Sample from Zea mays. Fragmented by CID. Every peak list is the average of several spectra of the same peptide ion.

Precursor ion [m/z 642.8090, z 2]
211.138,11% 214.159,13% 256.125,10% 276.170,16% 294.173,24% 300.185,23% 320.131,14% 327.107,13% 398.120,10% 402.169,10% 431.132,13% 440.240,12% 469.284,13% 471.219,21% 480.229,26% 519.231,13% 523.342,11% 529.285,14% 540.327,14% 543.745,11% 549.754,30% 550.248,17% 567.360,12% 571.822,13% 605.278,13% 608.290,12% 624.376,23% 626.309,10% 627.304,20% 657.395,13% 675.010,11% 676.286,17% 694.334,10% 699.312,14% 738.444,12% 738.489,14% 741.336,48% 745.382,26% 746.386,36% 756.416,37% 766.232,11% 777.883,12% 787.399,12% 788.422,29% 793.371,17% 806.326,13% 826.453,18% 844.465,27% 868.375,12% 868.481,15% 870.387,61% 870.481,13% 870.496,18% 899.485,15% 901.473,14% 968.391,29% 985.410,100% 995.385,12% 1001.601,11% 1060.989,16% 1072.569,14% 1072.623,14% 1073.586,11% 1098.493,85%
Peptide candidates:
- SVLDENFGEFK - 99%
Modified residues: none
Formula: C58H85N13O20
Order not fixed by the main ion series: S1-V2, G8-E9, F10-K11
Peaks accounted for:
211.138,11% [unassigned] 214.159,13% [unassigned] 256.125,10% [unassigned] 276.170,16% [y2-H2O] 294.173,24% [y2] 300.185,23% [b3] 320.131,14% [unassigned] 327.107,13% [unassigned] 398.120,10% [unassigned] 402.169,10% [unassigned] 431.132,13% [unassigned] 440.240,12% [unassigned] 469.284,13% [unassigned] 471.219,21% [unassigned] 480.229,26% [y4] 519.231,13% [unassigned] 523.342,11% [unassigned] 529.285,14% [unassigned] 540.327,14% [unassigned] 543.745,11% [unassigned] 549.754,30% [y9++] 550.248,17% [y9++ isotope] 567.360,12% [unassigned] 571.822,13% [unassigned] 605.278,13% [unassigned] 608.290,12% [unassigned] 624.376,23% [unassigned] 626.309,10% [unassigned] 627.304,20% [y5] 657.395,13% [unassigned] 675.010,11% [unassigned] 676.286,17% [unassigned] 694.334,10% [unassigned] 699.312,14% [unassigned] 738.444,12% [unassigned] 738.489,14% [unassigned] 741.336,48% [y6] 745.382,26% [unassigned] 746.386,36% [unassigned] 756.416,37% [unassigned] 766.232,11% [unassigned] 777.883,12% [unassigned] 787.399,12% [unassigned] 788.422,29% [unassigned] 793.371,17% [unassigned] 806.326,13% [unassigned] 826.453,18% [unassigned] 844.465,27% [unassigned] 868.375,12% [unassigned] 868.481,15% [unassigned] 870.387,61% [y7] 870.481,13% [unassigned] 870.496,18% [unassigned] 899.485,15% [unassigned] 901.473,14% [unassigned] 968.391,29% [y8-NH3] 985.410,100% [y8] 995.385,12% [unassigned] 1001.601,11% [unassigned] 1060.989,16% [unassigned] 1072.569,14% [unassigned] 1072.623,14% [unassigned] 1073.586,11% [unassigned] 1098.493,85% [y9]